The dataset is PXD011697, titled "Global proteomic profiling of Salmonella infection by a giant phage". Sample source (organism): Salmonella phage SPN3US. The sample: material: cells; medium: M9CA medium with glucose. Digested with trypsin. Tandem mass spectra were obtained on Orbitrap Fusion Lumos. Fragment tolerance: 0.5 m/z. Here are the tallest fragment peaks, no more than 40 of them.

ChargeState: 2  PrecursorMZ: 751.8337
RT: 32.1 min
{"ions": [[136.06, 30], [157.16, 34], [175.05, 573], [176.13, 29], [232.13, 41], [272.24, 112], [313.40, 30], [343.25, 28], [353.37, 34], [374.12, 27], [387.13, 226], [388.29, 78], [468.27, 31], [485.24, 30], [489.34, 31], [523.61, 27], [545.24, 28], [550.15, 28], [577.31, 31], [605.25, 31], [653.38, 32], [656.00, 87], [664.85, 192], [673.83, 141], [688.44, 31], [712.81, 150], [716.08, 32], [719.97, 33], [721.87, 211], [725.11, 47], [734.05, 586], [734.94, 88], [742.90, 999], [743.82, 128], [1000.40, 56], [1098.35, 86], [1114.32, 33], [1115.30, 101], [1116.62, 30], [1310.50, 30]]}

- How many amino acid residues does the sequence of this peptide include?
  12 residues in total.

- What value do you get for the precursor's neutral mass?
  Using (m/z − 1.00728) × 2, the mass is 1501.653 Da.

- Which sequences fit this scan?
  - RDDYGYTEDGRR	99%

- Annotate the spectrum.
    742.90 precursor-H2O 2+
  175.05 y1
  387.13 b3
  664.85 b11 2+ or y11-H2O 2+
  673.83 y11 2+
  272.24 b2
  1115.30 b9
  656.00 b11-H2O 2+
  1098.35 b9-NH3
  1000.40 b8
  157.16 y1-H2O
  468.27 y8-H2O 2+
  1310.50 b11-H2O
  136.06 Imm-Y
  485.24 y4-H2O
  1116.62 y9
  550.15 b4

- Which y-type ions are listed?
  y1, y9 and y11.